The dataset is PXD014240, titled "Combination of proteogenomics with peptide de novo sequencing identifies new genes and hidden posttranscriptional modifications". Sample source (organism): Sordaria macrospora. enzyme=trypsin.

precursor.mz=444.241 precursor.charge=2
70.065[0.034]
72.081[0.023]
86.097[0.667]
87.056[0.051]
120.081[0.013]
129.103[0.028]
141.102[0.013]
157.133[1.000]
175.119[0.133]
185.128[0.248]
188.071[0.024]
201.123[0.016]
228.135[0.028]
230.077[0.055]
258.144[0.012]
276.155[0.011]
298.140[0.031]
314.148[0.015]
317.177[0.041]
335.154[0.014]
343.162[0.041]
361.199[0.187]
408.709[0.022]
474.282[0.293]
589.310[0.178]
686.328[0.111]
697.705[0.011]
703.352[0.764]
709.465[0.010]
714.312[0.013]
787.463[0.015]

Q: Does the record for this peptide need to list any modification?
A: No reportable modification.

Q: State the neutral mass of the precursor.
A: The neutral mass is 886.467 Da, from (m/z − 1.00728) × 2.

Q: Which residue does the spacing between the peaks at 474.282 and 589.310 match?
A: The spacing of 115.028 matches aspartate (D), whose residue mass is 115.027.

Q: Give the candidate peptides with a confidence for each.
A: ALNDIWR, 99%

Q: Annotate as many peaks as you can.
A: 86.097 [L/I immonium]; 87.056 [N immonium]; 157.133 [a2]; 175.119 [y1]; 185.128 [b2]; 228.135 [int. LN]; 230.077 [int. ND]; 343.162 [int. LND]; 361.199 [y2]; 474.282 [y3]; 589.310 [y4]; 686.328 [y5-NH3]; 703.352 [y5]

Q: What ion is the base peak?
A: m/z: 157.133 | Ion: a2 | Description: the first 2 residues (AL), charge 1+, minus CO

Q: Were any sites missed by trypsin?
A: No site was missed.

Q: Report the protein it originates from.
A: Uncharacterized protein (SMACR_05741, A0A8S8ZQ24), residues 395 to 401.

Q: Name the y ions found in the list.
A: y1, y2, y3, y4 and y5.